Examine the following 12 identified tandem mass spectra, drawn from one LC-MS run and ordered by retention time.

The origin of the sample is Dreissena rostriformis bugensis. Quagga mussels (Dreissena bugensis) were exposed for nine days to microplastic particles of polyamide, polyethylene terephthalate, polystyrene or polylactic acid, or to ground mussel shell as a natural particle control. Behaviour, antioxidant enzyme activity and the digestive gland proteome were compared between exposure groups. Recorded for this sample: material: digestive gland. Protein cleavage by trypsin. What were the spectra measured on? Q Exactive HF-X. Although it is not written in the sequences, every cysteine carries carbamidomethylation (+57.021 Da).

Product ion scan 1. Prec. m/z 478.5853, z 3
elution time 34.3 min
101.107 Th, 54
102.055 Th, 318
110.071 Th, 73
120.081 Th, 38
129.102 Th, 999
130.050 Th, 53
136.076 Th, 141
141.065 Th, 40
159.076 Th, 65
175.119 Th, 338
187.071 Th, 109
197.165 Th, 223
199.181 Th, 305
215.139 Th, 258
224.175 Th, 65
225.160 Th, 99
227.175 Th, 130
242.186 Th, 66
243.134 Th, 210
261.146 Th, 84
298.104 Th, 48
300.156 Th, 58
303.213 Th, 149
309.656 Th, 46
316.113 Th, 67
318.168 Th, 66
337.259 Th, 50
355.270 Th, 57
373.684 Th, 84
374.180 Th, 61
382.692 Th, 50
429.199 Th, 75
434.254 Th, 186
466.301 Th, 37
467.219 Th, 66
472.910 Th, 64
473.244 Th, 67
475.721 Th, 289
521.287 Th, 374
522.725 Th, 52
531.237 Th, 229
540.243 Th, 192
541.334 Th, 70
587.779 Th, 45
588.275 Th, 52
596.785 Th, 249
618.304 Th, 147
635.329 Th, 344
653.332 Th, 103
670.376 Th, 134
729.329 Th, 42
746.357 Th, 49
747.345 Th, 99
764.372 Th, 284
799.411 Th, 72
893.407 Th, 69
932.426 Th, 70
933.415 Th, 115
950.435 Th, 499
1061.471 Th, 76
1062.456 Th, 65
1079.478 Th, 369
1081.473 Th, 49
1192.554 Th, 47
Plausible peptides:
1. KLLEGEENSMKR, 0.99
Molecular formula: C59H104N18O21S
Share of listed intensity explained: 80%
Bond coverage: 11 of 11
Order taken from the database: none
Ion assignments:
a_1	101.107
imm(E)	102.055
internal EG-28	159.076
y_1	175.119
internal EG	187.071
internal LL-28	199.181
internal LE-28	215.139
b_2-18	224.175
b_2-17	225.160
internal LL	227.175
b_2	242.186
internal LE	243.134
y_4(2+)	261.146
internal EGE-18	298.104
internal LEG	300.156
y_2	303.213
y_5-17(2+)	309.656
internal EGE	316.113
y_5(2+)	318.168
b_3-18	337.259
b_3	355.270
y_6-18(2+)	373.684
y_6-17(2+)	374.180
y_6(2+)	382.692
internal LEGE	429.199
y_3	434.254
b_4-18	466.301
precursor-17(3+)	472.910
precursor-17(3+) 13C	473.244
y_8(2+)	475.721
y_4	521.287
y_9-18(2+)	531.237
y_9(2+)	540.243
b_5	541.334
y_10-18(2+)	587.779
y_10-17(2+)	588.275
y_10(2+)	596.785
y_5-17	618.304
y_5	635.329
y_11(2+)	653.332
b_6	670.376
y_6-18	746.357
y_6-17	747.345
y_6	764.372
y_7	893.407
y_8-18	932.426
y_8-17	933.415
y_8	950.435
y_9-18	1061.471
y_9-17	1062.456
y_9	1079.478
y_10	1192.554

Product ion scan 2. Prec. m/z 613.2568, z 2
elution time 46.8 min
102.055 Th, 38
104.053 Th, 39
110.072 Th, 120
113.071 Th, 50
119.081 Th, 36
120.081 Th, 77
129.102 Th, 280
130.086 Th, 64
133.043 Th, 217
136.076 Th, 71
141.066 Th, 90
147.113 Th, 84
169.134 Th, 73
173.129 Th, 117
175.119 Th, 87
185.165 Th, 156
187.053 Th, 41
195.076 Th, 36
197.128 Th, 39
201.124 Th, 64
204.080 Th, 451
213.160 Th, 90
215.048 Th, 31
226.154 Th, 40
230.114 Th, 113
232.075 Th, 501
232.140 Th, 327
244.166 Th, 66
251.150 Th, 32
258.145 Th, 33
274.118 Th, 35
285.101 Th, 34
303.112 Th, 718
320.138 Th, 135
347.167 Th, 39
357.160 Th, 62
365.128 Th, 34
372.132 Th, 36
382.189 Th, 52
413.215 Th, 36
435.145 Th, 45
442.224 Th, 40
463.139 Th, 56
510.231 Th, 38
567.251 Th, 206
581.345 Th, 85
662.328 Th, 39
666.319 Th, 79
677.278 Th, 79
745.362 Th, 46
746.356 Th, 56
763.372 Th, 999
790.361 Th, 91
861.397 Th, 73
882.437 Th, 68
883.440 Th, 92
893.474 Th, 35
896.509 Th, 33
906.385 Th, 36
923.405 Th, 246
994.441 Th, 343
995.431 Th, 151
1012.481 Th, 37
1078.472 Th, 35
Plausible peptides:
1. FGCALNNGGCR, 0.90
Molecular formula: C48H76N18O16S2
Share of listed intensity explained: 9%
Bond coverage: 4 of 10
Order taken from the database: F1-C3, N6-C10
Ion assignments:
imm(F)	120.081
imm(C(cam))	133.043
y_1	175.119
b_3	365.128
y_6	677.278
y_7	790.361
y_8	861.397

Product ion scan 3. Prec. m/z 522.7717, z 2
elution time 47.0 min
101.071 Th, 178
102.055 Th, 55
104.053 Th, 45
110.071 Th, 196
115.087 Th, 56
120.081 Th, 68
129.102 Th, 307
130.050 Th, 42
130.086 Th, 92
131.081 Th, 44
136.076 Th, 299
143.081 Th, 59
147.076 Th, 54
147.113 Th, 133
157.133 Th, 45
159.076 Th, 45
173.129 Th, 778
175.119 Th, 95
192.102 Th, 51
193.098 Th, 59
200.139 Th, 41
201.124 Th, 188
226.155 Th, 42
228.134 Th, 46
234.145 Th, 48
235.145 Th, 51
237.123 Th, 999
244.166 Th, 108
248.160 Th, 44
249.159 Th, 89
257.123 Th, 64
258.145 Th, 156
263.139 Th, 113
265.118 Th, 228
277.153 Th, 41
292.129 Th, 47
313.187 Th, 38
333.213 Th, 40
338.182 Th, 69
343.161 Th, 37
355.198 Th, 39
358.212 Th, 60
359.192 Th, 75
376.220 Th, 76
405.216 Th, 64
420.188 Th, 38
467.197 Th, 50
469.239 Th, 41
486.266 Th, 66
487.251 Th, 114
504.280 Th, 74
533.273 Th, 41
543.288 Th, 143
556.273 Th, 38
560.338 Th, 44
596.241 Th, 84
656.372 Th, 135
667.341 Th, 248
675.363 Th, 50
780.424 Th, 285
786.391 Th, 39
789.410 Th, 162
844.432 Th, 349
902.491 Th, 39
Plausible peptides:
1. TYLYQQTK, 0.99
Molecular formula: C48H73N11O15
Share of listed intensity explained: 45%
Bond coverage: 6 of 7
Order taken from the database: T1-Y2
Ion assignments:
imm(Q)	101.071
y_1-18	129.102
y_1-17	130.086
imm(Y)	136.076
y_1	147.113
a_2	237.123
y_2	248.160
b_2	265.118
y_3-18	358.212
y_3-17	359.192
y_3	376.220
internal LYQ	405.216
internal YQQ	420.188
y_4-18	486.266
y_4-17	487.251
y_4	504.280
internal LYQQ	533.273
y_5	667.341
y_6	780.424

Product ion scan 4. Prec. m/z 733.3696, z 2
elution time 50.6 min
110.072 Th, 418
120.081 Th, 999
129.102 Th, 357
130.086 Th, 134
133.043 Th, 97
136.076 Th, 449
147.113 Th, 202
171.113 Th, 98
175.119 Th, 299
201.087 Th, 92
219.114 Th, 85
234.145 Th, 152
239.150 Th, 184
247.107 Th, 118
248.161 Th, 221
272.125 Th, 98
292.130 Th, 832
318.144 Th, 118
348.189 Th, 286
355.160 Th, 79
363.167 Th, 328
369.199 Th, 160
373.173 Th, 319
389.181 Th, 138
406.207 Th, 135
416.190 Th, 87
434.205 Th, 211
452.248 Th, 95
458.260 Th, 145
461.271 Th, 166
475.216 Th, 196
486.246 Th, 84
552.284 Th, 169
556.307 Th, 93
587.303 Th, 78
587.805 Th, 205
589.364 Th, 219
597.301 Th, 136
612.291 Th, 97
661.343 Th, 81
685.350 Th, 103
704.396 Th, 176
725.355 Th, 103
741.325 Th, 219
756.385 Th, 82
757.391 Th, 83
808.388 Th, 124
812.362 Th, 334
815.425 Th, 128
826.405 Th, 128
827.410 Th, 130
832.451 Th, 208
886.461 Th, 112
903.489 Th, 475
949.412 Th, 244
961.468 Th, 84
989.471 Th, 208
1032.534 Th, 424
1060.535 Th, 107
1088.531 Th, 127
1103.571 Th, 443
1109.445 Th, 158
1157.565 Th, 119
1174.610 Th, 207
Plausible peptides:
1. SGFAAEAQDKINSK, 0.99
Molecular formula: C62H100N18O23
Share of listed intensity explained: 56%
Bond coverage: 12 of 13
Order taken from the database: S1-G2
Ion assignments:
imm(F)	120.081
y_1-18	129.102
y_1-17	130.086
y_1	147.113
internal AE	201.087
internal FA	219.114
y_2	234.145
internal AAE	272.125
b_3	292.130
y_3	348.189
b_4	363.167
a_5	406.207
b_5-18	416.190
b_5	434.205
y_8(2+)	452.248
y_4	461.271
y_10(2+)	552.284
y_11(2+)	587.805
y_5	589.364
y_12(2+)	661.343
y_6	704.396
y_7-17	815.425
y_7	832.451
y_8-17	886.461
y_8	903.489
y_9	1032.534
y_10	1103.571
y_11-17	1157.565
y_11	1174.610

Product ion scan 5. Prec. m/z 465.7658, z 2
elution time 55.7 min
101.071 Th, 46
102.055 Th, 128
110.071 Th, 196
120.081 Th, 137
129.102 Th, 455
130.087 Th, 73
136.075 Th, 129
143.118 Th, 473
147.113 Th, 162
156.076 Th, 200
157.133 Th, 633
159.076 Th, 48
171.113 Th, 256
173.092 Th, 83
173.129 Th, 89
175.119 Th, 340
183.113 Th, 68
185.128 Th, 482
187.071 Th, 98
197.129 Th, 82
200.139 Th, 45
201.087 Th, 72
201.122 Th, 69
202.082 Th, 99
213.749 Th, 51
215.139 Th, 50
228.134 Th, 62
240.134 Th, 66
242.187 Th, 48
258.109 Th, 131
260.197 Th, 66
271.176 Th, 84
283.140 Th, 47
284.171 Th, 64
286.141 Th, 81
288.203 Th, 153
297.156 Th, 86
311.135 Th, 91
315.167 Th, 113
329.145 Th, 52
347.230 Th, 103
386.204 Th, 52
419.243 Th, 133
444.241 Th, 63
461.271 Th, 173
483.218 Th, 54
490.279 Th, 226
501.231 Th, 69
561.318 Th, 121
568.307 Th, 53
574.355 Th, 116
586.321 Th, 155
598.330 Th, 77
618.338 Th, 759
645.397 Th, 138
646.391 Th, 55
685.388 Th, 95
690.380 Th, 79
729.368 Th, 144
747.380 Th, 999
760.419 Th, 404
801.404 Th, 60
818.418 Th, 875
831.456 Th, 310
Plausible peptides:
1. VADAINSLK, 0.99
Molecular formula: C40H71N11O14
Share of listed intensity explained: 30%
Bond coverage: 8 of 8
Order taken from the database: none
Ion assignments:
y_1-18	129.102
y_1-17	130.087
a_2	143.118
y_1	147.113
b_2	171.113
y_2-18	242.187
internal ADA	258.109
y_2	260.197
b_3	286.141
internal INS-18	297.156
internal INS	315.167
y_3	347.230
internal AINS	386.204
y_4-17	444.241
y_4	461.271
y_5	574.355
y_6	645.397
y_7	760.419
y_8	831.456

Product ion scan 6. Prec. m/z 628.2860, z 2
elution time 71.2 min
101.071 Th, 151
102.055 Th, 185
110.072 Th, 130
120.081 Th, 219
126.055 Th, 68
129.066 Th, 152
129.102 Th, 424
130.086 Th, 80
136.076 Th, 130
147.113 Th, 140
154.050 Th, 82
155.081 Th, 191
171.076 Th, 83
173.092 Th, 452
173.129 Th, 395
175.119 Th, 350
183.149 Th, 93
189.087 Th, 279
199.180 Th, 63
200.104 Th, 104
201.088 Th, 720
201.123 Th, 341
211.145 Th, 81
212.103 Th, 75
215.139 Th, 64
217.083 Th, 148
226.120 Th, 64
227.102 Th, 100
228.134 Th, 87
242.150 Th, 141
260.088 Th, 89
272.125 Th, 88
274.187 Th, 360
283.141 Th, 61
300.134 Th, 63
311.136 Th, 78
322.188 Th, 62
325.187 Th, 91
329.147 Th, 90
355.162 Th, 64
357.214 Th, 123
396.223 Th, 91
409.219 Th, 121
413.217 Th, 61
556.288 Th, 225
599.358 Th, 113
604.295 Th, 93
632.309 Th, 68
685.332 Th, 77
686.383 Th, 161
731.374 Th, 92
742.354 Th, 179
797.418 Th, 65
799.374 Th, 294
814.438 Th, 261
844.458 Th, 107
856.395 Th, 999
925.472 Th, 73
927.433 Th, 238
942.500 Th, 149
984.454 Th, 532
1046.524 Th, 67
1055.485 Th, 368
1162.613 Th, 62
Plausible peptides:
1. AEAGAGGGEFSFR, 0.99
Molecular formula: C54H78N16O19
Share of listed intensity explained: 50%
Bond coverage: 11 of 12
Order taken from the database: A1-E2
Ion assignments:
internal AG-28	101.071
imm(E)	102.055
imm(F)	120.081
internal AG	129.066
a_2	173.092
y_1	175.119
internal AGA	200.104
b_2	201.088
b_3	272.125
b_4-18	311.136
y_2	322.188
b_4	329.147
y_3	409.219
y_4	556.288
y_5	685.332
y_6	742.354
y_7	799.374
y_8	856.395
y_9	927.433
y_10	984.454
y_11	1055.485

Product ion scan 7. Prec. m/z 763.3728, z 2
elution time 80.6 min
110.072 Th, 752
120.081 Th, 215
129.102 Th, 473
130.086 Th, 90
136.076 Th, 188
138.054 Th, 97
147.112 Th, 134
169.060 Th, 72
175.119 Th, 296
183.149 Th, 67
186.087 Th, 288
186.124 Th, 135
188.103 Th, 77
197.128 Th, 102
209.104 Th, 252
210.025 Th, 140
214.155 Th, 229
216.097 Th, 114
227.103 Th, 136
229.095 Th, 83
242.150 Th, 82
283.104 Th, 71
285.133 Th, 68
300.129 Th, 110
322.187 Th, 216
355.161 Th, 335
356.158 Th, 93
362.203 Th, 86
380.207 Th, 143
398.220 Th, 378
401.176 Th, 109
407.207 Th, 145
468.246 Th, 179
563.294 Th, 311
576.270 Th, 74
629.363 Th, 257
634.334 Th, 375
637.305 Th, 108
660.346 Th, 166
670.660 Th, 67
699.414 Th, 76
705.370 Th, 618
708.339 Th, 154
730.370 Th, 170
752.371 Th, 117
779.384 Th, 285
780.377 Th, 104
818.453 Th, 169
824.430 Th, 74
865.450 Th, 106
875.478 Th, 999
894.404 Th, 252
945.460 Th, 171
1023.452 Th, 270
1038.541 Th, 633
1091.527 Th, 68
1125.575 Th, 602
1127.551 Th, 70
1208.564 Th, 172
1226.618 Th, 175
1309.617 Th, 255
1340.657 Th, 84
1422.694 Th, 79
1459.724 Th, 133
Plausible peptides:
1. ANNTSYGLAAGVMTR, 0.99
Molecular formula: C63H104N20O22S
Share of listed intensity explained: 43%
Bond coverage: 11 of 14
Order taken from the database: A1-N2, G11-V12, M13-T14
Ion assignments:
imm(Y)	136.076
b_2-17	169.060
y_1	175.119
b_2	186.087
internal NT-28	188.103
internal NT	216.097
internal NN	229.095
internal GLA	242.150
b_3-17	283.104
b_3	300.129
b_4	401.176
y_3	407.207
y_5	563.294
y_6	634.334
y_7	705.370
y_8	818.453
y_9	875.478
y_10	1038.541
y_11	1125.575
y_12	1226.618
y_13	1340.657

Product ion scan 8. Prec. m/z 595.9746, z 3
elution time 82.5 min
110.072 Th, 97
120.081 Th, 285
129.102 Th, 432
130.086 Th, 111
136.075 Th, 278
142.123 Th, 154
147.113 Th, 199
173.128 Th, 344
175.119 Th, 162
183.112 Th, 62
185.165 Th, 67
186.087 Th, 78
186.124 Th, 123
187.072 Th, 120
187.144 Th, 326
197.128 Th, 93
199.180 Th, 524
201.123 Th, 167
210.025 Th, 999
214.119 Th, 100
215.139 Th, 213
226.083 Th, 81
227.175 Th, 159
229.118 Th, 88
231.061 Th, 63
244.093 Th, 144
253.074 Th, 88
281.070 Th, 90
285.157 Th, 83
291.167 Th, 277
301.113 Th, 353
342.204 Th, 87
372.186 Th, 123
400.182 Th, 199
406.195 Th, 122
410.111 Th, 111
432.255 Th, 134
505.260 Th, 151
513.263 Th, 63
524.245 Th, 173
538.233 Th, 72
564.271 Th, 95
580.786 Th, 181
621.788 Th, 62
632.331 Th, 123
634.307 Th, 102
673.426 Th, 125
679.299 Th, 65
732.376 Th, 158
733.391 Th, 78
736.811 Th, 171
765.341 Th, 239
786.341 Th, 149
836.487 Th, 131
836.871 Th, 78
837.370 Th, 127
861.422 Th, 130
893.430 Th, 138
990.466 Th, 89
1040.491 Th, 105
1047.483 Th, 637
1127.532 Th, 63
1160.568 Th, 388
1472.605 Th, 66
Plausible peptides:
1. ILDANVIGEEHYSVAR, 0.99
Molecular formula: C78H124N22O26
Share of listed intensity explained: 35%
Bond coverage: 9 of 15
Order taken from the database: A4-V6, H11-Y12, S13-A15
Ion assignments:
imm(H)	110.072
imm(Y)	136.075
y_1	175.119
a_2	199.180
b_2	227.175
internal ANV	285.157
internal DAN	301.113
b_3	342.204
internal DANV	400.182
y_4	432.255
y_9(2+)	524.245
y_10(2+)	580.786
y_6	732.376
y_7	861.422
y_8	990.466
y_9	1047.483
y_10	1160.568

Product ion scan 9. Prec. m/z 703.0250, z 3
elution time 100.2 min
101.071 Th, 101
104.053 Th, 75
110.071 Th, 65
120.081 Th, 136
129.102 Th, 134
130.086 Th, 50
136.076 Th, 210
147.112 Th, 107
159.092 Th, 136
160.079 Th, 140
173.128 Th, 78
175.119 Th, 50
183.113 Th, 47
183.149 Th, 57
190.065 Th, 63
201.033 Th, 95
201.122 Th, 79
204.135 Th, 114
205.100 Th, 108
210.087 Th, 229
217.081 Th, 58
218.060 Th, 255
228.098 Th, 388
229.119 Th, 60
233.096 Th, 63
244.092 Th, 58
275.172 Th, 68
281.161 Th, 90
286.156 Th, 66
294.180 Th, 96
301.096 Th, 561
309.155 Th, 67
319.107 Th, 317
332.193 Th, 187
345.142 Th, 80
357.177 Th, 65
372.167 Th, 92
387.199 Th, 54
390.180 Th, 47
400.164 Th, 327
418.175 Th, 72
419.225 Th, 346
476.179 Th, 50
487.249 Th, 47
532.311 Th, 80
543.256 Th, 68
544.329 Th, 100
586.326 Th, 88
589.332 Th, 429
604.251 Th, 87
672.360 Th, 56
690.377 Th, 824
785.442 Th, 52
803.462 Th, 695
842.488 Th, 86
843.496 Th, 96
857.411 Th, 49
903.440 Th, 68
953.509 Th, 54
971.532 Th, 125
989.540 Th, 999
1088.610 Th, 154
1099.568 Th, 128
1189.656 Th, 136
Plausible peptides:
1. MTQDLIASNYQAQVHIFK, 0.90
Molecular formula: C94H147N25O28S
Share of listed intensity explained: 16%
Bond coverage: 7 of 17
Order taken from the database: M1-T2, Q3-D4, L5-Q11, A12-V14
Ion assignments:
imm(Q)	101.071
imm(M)	104.053
imm(H)	110.071
imm(F)	120.081
y_1-18	129.102
y_1-17	130.086
imm(Y)	136.076
y_1	147.112
y_3(2+)	204.135
a_2	205.100
b_2	233.096
y_2	294.180
b_4	476.179
y_4	544.329
y_7	842.488
y_8-17	953.509
Likely also present: GCTVWLTGLSGAGK (2+, m/z 703.86): b_2 218.060, y_3 275.172, b_3 319.107, y_4 332.193, b_4 418.175, y_5 419.225, y_6 532.311, y_7 589.332, b_5 604.251, y_8 690.377, y_9 803.462, y_10 989.540, y_11 1088.610, y_12 1189.656

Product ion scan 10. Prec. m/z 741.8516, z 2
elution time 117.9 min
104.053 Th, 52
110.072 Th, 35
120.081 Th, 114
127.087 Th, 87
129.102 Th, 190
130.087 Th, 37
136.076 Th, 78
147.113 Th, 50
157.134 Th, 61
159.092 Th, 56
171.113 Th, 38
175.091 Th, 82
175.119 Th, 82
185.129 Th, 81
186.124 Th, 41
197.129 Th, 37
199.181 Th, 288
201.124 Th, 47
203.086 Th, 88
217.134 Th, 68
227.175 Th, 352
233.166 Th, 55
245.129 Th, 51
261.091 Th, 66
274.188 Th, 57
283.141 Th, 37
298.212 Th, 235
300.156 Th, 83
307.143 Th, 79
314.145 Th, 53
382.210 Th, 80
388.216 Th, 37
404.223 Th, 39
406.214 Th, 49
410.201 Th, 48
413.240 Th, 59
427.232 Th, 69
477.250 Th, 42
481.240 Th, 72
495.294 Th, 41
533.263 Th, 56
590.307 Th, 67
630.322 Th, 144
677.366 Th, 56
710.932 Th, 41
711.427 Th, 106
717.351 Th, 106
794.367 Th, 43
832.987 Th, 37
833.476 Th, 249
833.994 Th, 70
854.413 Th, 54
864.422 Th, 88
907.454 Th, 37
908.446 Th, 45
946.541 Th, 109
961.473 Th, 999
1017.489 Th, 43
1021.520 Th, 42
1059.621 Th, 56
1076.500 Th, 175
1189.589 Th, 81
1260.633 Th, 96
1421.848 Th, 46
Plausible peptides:
1. AMMELLNFEEQK, 0.90
Molecular formula: C64H103N15O21S2
Share of listed intensity explained: 12%
Bond coverage: 5 of 11
Order taken from the database: A1-M2, M3-L5, N7-F8, E9-Q11
Ion assignments:
imm(M)	104.053
imm(F)	120.081
y_1-18	129.102
y_1-17	130.087
y_1	147.113
a_2	175.091
b_2	203.086
y_4	533.263
y_6	794.367
y_7	907.454

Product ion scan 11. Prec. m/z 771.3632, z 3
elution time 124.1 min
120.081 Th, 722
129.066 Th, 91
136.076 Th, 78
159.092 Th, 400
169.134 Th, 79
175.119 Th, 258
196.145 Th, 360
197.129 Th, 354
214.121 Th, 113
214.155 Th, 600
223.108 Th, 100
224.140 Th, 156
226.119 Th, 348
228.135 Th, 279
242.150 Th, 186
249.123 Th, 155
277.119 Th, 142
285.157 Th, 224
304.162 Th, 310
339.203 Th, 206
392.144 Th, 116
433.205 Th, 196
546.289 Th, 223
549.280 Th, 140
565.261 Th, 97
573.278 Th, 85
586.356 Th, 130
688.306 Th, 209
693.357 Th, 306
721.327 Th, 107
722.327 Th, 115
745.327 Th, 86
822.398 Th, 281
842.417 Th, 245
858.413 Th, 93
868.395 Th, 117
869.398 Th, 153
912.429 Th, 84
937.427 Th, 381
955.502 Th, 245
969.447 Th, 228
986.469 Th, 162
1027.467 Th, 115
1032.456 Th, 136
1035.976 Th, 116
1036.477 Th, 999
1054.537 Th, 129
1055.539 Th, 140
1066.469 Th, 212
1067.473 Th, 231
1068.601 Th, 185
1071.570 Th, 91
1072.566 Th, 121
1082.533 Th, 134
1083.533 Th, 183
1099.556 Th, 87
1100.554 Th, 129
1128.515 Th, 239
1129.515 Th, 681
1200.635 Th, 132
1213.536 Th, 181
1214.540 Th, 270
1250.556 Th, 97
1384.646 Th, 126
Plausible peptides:
1. QLPFRGDDGIFEDEFIEER, 0.99
Molecular formula: C103H150N26O35
Share of listed intensity explained: 44%
Bond coverage: 12 of 18
Order taken from the database: Q1-L2, F4-G9
Ion assignments:
imm(F)	120.081
y_1	175.119
a_2	214.155
b_2-18	224.140
b_2	242.150
y_2	304.162
b_3	339.203
internal FED	392.144
y_3	433.205
y_4	546.289
internal PFRGD	573.278
internal PFRGDD	688.306
y_5	693.357
y_6	822.398
b_8-17	912.429
y_7	937.427
b_9-17	969.447
b_9	986.469
y_17-17(2+)	1027.467
y_17(2+)	1035.976
y_8	1066.469
y_8 13C	1067.473
b_10-17	1082.533
b_10	1099.556
y_9	1213.536
y_9 13C	1214.540

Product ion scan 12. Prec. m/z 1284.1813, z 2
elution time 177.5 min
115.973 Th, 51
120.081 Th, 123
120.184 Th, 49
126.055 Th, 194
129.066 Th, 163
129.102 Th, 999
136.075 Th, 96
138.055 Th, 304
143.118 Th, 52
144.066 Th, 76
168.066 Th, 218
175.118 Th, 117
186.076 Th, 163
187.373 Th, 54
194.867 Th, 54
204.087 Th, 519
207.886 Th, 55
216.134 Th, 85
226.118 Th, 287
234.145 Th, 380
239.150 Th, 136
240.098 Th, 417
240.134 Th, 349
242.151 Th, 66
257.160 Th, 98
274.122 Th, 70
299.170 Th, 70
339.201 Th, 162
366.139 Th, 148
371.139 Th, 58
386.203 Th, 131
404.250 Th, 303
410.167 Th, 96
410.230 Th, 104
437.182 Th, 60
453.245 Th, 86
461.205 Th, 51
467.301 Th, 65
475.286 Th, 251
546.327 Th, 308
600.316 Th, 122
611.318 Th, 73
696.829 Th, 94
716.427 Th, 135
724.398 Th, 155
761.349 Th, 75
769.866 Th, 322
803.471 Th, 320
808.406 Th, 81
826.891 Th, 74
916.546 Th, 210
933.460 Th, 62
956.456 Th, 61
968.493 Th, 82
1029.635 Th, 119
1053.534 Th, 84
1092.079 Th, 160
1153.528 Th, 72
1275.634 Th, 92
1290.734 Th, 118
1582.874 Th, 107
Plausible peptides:
1. (+42.01)-SQKPQINFYENFLLSGIAAGISK, 0.99
Molecular formula: C118H183N29O35
Share of listed intensity explained: 54%
Bond coverage: 13 of 22
Order taken from the database: S1-K3, P4-Q5, N7-F8, Y9-E10, N11-F12, G16-I17, G20-I21, S22-K23
Ion assignments:
imm(F)	120.081
y_1-18	129.102
imm(Y)	136.075
y_2-18	216.134
y_2	234.145
b_2-18	240.098
internal GIA	242.151
internal PQI	339.201
b_3	386.203
y_4	404.250
internal PQIN	453.245
y_5	475.286
y_6	546.327
internal PQINF	600.316
b_5	611.318
y_8	716.427
b_6	724.398
b_12-17(2+)	761.349
b_12(2+)	769.866
y_9	803.471
y_10	916.546
b_8-17	968.493
y_11	1029.635
y_13	1290.734
y_15	1582.874